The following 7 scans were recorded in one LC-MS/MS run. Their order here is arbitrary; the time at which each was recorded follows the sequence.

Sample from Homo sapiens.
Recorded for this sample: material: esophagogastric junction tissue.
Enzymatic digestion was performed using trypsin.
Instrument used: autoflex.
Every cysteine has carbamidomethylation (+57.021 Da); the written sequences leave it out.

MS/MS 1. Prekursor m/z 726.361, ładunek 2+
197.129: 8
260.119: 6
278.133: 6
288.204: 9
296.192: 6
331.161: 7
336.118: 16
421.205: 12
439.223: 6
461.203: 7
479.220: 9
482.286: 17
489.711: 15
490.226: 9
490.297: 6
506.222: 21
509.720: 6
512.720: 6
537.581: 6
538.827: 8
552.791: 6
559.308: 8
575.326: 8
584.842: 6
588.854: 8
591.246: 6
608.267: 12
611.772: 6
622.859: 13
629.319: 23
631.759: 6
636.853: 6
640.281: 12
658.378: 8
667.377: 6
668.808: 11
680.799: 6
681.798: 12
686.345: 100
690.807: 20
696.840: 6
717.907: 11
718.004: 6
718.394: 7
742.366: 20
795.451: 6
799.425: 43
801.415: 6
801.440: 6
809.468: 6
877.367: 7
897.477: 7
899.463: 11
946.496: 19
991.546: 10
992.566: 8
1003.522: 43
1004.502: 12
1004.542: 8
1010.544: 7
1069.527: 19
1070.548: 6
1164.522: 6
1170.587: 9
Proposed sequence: YGDLGFLGPEDLR
Assignment confidence: confident
Fragment assignments:
| m/z | ion |
|---|---|
| 288.20 | y2 |
| 629.32 | y5 |
| 686.35 | y6 |
| 799.43 | y7 |
| 946.50 | y8 |
| 1003.52 | y9 |
| 336.12 | b3 |
| 506.22 | b5 |
| 1164.52 | b11 |
Eluted at 67.6 min

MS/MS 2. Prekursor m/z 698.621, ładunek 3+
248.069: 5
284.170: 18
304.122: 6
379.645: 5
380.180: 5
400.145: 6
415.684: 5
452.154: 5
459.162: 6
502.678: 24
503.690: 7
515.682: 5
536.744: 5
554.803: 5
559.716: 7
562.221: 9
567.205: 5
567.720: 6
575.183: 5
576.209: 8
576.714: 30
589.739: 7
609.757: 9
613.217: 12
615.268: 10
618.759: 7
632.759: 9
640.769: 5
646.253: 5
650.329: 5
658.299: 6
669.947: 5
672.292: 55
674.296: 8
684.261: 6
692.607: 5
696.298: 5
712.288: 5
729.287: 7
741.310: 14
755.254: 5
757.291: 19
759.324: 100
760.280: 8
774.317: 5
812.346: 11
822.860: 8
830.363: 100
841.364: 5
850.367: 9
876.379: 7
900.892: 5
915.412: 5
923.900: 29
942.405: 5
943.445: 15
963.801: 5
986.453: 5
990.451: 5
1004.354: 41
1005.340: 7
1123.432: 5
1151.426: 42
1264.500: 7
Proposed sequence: SCFGGHNEDFIASGSEDHK
Assignment confidence: confident
Fragment assignments:
| m/z | ion |
|---|---|
| 284.17 | y2 |
| 615.27 | y5 |
| 672.29 | y6 |
| 759.32 | y7 |
| 830.36 | y8 |
| 415.68 | y8(2+) |
| 943.45 | y9 |
| 850.37 | y16(2+) |
| 923.90 | y17(2+) |
| 248.07 | b2 |
| 452.15 | b4 |
| 760.28 | b7 |
| 1004.35 | b9 |
| 502.68 | b9(2+) |
| 1151.43 | b10 |
| 576.21 | b10(2+) |
| 1264.50 | b11 |
| 632.76 | b11(2+) |
| 741.31 | y7-H2O |
| 812.35 | y8-H2O |
| 841.36 | y16-H2O(2+) |
| 567.21 | b10-H2O(2+) |
Eluted at 22.5 min

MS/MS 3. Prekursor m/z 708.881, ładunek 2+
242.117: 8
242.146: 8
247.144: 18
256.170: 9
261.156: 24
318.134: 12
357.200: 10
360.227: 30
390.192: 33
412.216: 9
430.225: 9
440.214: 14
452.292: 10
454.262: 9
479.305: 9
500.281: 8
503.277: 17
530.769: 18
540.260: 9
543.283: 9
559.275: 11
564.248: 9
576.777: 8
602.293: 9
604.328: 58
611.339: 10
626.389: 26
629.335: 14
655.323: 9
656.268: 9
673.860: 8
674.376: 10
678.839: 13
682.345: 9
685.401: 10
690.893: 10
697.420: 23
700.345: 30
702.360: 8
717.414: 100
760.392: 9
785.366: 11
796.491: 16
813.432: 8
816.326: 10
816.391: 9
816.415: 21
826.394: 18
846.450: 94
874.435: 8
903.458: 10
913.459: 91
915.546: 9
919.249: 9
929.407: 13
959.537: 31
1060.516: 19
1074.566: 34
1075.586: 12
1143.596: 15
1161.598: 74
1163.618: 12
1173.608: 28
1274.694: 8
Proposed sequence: AALSDLEITLEGGK
Assignment confidence: confident
Fragment assignments:
| m/z | ion |
|---|---|
| 261.16 | y3 |
| 390.19 | y4 |
| 503.28 | y5 |
| 604.33 | y6 |
| 717.41 | y7 |
| 846.45 | y8 |
| 959.54 | y9 |
| 1074.57 | y10 |
| 1161.60 | y11 |
| 1274.69 | y12 |
| 256.17 | b3 |
| 700.35 | b7 |
| 813.43 | b8 |
| 1143.60 | y11-H2O |
| 629.34 | y12-NH3(2+) |
| 440.21 | b5-H2O |
| 682.35 | b7-H2O |
Eluted at 63.3 min

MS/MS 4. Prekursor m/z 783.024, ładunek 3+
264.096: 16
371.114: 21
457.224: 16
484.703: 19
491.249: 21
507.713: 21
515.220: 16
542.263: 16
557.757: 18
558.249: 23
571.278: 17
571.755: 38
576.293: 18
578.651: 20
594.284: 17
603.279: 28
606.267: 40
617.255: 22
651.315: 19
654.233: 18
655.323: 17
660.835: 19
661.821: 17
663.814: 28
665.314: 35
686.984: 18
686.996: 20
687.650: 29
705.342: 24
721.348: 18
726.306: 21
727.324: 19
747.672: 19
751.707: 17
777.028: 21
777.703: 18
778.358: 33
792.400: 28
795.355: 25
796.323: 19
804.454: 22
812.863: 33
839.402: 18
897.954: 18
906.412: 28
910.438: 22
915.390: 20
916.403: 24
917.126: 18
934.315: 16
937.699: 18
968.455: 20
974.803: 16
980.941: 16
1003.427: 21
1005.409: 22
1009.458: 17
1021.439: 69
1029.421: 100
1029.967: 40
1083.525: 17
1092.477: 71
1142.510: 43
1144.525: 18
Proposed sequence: DLTDGHFENILADNSVN(deam)DQTK
Assignment confidence: probable
Runners-up: DLTDGHFENILADNSVNDQ(deam)TK (unlikely)
The site of the modification is ambiguous.
Fragment assignments (top candidate):
| m/z | ion |
|---|---|
| 491.25 | y4 |
| 606.27 | y5 |
| 705.34 | y6 |
| 906.41 | y8 |
| 1021.44 | y9 |
| 1092.48 | y10 |
| 603.28 | y11(2+) |
| 1009.46 | y18(2+) |
| 915.39 | b8 |
| 1029.42 | b9 |
| 515.22 | b9(2+) |
| 1142.51 | b10 |
| 571.76 | b10(2+) |
| 663.81 | b12(2+) |
| 778.36 | b14(2+) |
| 1003.43 | y9-H2O |
| 594.28 | y11-H2O(2+) |
| 651.32 | y12-NH3(2+) |
| 812.86 | b15-H2O(2+) |
| 777.03 | parent-H2O(3+) |
Eluted at 57.8 min

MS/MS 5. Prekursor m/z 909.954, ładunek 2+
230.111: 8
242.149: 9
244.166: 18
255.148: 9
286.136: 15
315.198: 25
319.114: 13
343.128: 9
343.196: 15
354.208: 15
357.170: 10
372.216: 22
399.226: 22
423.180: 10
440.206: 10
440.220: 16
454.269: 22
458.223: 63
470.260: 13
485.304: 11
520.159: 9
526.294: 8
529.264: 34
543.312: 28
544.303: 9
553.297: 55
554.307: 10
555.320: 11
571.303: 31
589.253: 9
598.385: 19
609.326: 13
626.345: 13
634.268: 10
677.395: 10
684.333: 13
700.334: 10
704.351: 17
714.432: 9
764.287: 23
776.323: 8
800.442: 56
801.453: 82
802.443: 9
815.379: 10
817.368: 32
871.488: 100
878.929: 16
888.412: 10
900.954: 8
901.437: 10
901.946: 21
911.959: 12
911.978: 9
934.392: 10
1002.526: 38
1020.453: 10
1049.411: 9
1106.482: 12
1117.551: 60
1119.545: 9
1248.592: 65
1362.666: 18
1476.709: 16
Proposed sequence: TAGIDLMDMASDILQPK
Assignment confidence: confident
Fragment assignments:
| m/z | ion |
|---|---|
| 244.17 | y2 |
| 485.30 | y4 |
| 598.39 | y5 |
| 800.44 | y7 |
| 871.49 | y8 |
| 1002.53 | y9 |
| 1117.55 | y10 |
| 1248.59 | y11 |
| 1476.71 | y13 |
| 230.11 | b3 |
| 343.20 | b4 |
| 458.22 | b5 |
| 571.30 | b6 |
| 817.37 | b8 |
| 1106.48 | b11 |
| 440.22 | b5-H2O |
| 553.30 | b6-H2O |
| 684.33 | b7-H2O |
| 543.31 | a6 |
| 900.95 | parent-H2O(2+) |
| 901.44 | parent-NH3(2+) |
| 242.15 | int. LQ |
| 286.14 | int. GID |
| 470.26 | int. DILQ |
| 901.95 | parent-NH3(2+) isotope |
Eluted at 84.6 min

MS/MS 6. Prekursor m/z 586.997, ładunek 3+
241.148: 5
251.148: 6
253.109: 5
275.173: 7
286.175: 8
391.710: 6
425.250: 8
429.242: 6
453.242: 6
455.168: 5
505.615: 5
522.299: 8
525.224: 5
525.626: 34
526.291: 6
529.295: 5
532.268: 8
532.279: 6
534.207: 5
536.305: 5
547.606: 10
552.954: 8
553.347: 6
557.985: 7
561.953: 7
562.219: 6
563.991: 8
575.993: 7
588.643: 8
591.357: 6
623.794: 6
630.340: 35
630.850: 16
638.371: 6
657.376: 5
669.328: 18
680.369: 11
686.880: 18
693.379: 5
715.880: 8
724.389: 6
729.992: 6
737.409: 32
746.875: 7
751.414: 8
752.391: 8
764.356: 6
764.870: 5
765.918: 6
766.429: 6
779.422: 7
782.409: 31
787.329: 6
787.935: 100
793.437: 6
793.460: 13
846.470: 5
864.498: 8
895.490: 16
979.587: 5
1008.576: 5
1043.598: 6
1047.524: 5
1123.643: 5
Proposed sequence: AITTLHNLLLHQEGAK
Assignment confidence: confident
Fragment assignments:
| m/z | ion |
|---|---|
| 275.17 | y3 |
| 532.27 | y5 |
| 669.33 | y6 |
| 782.41 | y7 |
| 391.71 | y7(2+) |
| 895.49 | y8 |
| 1008.58 | y9 |
| 630.34 | y11(2+) |
| 686.88 | y12(2+) |
| 737.41 | y13(2+) |
| 787.94 | y14(2+) |
| 525.63 | y14(3+) |
| 286.18 | b3 |
| 751.41 | b7 |
| 864.50 | b8 |
| 779.42 | y14-NH3(2+) |
| 846.47 | b8-H2O |
| 251.15 | int. LH |
| 453.24 | int. TTLH |
Eluted at 39.8 min

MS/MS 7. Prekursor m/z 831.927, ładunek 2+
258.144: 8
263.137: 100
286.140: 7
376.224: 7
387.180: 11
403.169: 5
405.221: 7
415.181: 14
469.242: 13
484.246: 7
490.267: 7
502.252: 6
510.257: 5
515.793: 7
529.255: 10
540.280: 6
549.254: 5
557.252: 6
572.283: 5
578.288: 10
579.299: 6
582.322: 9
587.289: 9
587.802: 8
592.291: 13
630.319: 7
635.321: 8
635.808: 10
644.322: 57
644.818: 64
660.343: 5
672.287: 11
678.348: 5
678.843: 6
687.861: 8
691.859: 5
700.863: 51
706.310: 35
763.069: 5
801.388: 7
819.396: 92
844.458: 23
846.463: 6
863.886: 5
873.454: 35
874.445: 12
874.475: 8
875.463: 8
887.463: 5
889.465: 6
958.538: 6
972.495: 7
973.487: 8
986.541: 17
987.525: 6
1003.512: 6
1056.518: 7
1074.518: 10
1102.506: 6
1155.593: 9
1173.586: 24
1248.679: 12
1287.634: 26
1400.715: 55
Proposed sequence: DGIEPGHIPGTVNIPF
Assignment confidence: confident
Fragment assignments:
| m/z | ion |
|---|---|
| 263.14 | y2 |
| 376.22 | y3 |
| 490.27 | y4 |
| 844.46 | y8 |
| 1248.68 | y12 |
| 286.14 | b3 |
| 415.18 | b4 |
| 706.31 | b7 |
| 819.40 | b8 |
| 973.49 | b10 |
| 1074.52 | b11 |
| 1173.59 | b12 |
| 587.29 | b12(2+) |
| 1287.63 | b13 |
| 644.32 | b13(2+) |
| 1400.72 | b14 |
| 700.86 | b14(2+) |
| 801.39 | b8-H2O |
| 1056.52 | b11-H2O |
| 1155.59 | b12-H2O |
| 578.29 | b12-H2O(2+) |
| 635.32 | b13-H2O(2+) |
| 635.81 | b13-NH3(2+) |
| 691.86 | b14-H2O(2+) |
| 258.14 | a3 |
| 405.22 | int. PGHI |
| 469.24 | int. PGTVN |
| 582.32 | int. PGTVNI |
| 644.82 | b13(2+) isotope |
Eluted at 77.8 min